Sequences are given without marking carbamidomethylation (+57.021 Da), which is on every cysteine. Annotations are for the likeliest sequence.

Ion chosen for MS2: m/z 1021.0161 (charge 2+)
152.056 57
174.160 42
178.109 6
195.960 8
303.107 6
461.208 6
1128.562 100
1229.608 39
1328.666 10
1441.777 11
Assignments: 1128.562 is y11; 1229.608 is y12; 1328.666 is y13; 1441.777 is y14
Potential peptides:
* GGLNEELVTPEAGPWSSVAK, 60%

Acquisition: This sample is of Caenorhabditis elegans origin. Sample details: material: whole worm lysate, RNA bait pulldown; time: gravid adult; medium: NGM plates with E. coli HB101. The proteins were cleaved with trypsin. The mass spectrometer was Q Exactive. Note that fragments of known charge are reported as if singly charged.